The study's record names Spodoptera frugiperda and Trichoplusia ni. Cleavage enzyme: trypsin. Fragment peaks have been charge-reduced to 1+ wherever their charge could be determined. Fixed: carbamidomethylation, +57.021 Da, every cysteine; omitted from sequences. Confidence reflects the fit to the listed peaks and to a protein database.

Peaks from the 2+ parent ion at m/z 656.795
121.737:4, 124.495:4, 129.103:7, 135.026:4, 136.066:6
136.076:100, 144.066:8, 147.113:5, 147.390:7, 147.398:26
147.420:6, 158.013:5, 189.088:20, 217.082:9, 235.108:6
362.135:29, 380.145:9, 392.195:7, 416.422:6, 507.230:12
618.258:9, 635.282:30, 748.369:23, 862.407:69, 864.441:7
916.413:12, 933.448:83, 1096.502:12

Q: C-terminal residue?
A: Lysine, symbol K.

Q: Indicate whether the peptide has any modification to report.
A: None.

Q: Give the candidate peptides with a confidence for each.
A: DTYANLQDNMK
Estimated confidence: secure, 99%
Next best: n/a

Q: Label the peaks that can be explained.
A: y1-H2O+ 129.103, immonium Y 136.076, y1+ 147.113, a2+ 189.088, b2+ 217.082, internal YA 235.108, b3-H2O+ 362.135, b3+ 380.145, y3+ 392.195, y4+ 507.230, y5-NH3+ 618.258, y5+ 635.282, y6+ 748.369, y7+ 862.407, y8-NH3+ 916.413, y8+ 933.448, y9+ 1096.502